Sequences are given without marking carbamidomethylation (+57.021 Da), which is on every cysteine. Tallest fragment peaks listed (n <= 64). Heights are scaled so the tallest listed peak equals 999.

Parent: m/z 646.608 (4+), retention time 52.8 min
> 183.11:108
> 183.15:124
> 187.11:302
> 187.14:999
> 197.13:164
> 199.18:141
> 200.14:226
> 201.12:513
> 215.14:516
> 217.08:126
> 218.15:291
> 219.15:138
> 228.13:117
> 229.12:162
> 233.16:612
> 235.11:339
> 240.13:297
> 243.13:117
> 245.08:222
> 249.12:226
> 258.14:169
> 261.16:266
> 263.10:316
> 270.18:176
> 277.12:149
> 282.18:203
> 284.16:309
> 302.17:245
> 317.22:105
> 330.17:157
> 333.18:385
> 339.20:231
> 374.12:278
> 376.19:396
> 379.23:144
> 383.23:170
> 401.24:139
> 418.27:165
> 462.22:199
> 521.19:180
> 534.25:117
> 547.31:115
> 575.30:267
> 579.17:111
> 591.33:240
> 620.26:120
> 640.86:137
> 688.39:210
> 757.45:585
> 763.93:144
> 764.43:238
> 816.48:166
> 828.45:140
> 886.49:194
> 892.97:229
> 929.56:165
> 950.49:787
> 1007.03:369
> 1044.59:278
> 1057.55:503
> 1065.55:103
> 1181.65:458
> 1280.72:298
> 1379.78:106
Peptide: AVVSITIDEEFVVHDIKIIEGEK
Probability correct: 99%
Next best: none in contention
Mods: none
Elemental formula: C117H191N27O38
Bond coverage: 16 of 22
Neutral mass: 2582.403 Da
Identified fragments: 950.49 (y16++), 1181.65 (y10), 376.19 (internal EFV), 333.18 (y3), 1007.03 (y17++), 284.16 (internal SIT-H2O), 1280.72 (y11), 1044.59 (y9), 374.12 (internal DEE), 575.30 (y5), 302.17 (internal SIT), 591.33 (y10++), 764.43 (y13++ iso1), 339.20 (b4-H2O), 892.97 (y15++), 688.39 (y6), 462.22 (y4), 521.19 (internal DEEF), 270.18 (b3), 258.14 (y2-H2O), 816.48 (y7), 929.56 (y8), 330.17 (internal TID), 763.93 (y13++), 828.45 (y14++), 401.24 (internal VSIT), 640.86 (y11++), 1379.78 (y12)

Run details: The specimen is from Roseburia intestinalis L1-82. Conditions of this sample: strain: L1-82; genome: PRJNA30005; medium: YCFA with 0.5% glucose; time: mid-exponential phase. Protein cleavage by trypsin. Spectra were acquired by HCD fragmentation; the instrument was Q Exactive.